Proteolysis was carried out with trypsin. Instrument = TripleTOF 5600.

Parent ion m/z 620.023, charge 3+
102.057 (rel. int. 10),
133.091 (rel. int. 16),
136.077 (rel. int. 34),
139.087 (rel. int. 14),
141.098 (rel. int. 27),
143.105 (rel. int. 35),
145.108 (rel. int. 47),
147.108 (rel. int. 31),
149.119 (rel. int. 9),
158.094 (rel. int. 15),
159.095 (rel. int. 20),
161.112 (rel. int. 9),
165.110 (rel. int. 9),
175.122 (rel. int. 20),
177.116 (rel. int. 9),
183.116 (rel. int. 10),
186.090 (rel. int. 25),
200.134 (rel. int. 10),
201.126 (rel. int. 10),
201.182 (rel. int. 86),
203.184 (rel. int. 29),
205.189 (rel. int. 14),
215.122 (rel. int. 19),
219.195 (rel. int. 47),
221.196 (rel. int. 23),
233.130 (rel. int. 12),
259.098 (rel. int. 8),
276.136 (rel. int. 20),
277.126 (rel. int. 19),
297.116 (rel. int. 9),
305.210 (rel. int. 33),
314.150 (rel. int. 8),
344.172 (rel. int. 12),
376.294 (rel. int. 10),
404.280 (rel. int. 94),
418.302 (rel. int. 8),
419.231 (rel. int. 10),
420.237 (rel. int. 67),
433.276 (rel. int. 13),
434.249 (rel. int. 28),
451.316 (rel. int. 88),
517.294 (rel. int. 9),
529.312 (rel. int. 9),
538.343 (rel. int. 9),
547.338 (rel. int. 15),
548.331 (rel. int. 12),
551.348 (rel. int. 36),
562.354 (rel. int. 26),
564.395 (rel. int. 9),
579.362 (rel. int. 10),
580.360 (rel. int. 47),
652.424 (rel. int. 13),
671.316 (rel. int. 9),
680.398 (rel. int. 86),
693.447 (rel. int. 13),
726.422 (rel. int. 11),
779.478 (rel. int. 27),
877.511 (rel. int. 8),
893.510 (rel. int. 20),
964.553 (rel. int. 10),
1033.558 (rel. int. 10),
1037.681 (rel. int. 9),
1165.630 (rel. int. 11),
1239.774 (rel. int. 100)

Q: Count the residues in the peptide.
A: Number of residues: 11.

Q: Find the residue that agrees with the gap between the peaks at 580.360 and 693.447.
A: Here the gap is 113.087, a match for leucine or isoleucine (L/I) with its residue mass of 113.084.

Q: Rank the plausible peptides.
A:
- [iTRAQ8plex]-VFEVNASNLEK[iTRAQ8plex] 99%

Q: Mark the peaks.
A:
404.280 → b1
451.316 → y1
551.348 → b2
562.354 → y2-H2O
580.360 → y2
680.398 → b3
693.447 → y3
893.510 → b5
964.553 → b6
1033.558 → b7-H2O
1165.630 → b8